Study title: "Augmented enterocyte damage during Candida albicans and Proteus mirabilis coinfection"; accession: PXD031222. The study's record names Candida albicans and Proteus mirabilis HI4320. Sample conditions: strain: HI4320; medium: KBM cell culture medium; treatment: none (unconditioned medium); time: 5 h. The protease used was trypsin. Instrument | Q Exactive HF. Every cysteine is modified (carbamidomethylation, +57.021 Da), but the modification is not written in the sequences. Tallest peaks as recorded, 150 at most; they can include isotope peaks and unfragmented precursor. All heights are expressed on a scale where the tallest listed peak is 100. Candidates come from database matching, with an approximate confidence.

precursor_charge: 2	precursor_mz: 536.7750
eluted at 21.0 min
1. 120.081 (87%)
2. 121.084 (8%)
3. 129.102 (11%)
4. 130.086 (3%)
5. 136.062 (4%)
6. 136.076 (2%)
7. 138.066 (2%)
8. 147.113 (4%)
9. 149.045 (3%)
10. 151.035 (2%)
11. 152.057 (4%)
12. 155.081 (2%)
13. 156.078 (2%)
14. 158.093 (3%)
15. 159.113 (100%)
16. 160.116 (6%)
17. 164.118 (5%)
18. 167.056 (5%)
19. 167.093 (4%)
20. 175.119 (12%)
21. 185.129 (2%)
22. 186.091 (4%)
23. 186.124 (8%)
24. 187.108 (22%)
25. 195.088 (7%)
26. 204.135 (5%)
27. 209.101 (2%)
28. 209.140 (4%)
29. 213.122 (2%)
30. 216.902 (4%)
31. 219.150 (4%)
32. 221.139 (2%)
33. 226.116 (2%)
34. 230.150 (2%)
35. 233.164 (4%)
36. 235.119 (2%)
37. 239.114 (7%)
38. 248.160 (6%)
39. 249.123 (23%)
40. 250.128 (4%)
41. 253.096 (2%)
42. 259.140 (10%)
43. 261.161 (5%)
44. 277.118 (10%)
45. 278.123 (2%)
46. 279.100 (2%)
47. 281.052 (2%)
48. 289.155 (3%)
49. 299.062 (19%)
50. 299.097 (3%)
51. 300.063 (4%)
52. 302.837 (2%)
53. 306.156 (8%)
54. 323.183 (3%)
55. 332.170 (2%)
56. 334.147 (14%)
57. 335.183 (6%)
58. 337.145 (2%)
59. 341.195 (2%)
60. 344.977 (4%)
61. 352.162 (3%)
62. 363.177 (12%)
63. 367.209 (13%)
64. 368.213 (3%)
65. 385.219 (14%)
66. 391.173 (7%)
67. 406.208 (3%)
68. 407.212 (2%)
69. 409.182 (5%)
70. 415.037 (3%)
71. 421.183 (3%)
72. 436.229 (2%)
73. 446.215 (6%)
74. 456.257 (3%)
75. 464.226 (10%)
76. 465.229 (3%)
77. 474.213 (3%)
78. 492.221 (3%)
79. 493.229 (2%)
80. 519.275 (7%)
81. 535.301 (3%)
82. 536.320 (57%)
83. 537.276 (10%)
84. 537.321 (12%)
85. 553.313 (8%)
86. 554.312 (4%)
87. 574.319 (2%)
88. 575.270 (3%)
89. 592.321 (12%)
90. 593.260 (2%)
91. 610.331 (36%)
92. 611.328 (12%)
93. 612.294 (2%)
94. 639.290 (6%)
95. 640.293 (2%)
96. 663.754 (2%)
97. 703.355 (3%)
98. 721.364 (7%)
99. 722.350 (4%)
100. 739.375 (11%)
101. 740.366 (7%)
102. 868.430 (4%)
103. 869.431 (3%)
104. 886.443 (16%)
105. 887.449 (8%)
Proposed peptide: SVFEGPAHTK
How sure: confident
Close rivals: none close
Modified residues: none
Monoisotopic mass: 1071.5349 Da
Share of listed intensity explained: 55%
Bonds covered: 8 of 9
Taxon: Proteus mirabilis
Observed mass: 1071.535 Da
Fragment ions: 159.113 is a2; 120.081 is imm(F); 610.331 is y6; 249.123 is int(FE-CO); 187.108 is b2; 886.443 is y8; 385.219 is y3; 367.209 is y3-H2O; 363.177 is int(GPAH); 592.321 is y6-H2O; 739.375 is y7; 129.102 is y1-H2O; 277.118 is int(FE); 553.313 is y5; 887.449 is y8 iso1; 306.156 is int(PAH); 121.084 is imm(F) iso1; 239.114 is int(HT); 721.364 is y7-H2O; 248.160 is y2; 160.116 is a2 iso1; 147.113 is y1; 722.350 is y7-NH3; 250.128 is int(FE-CO) iso1; 868.430 is y8-H2O; 554.312 is y5 iso1; 130.086 is y1-NH3; 456.257 is y4; 869.431 is y8-H2O iso1; 368.213 is y3-H2O iso1; 155.081 is int(GP); 278.123 is int(FE) iso1; 230.150 is y2-H2O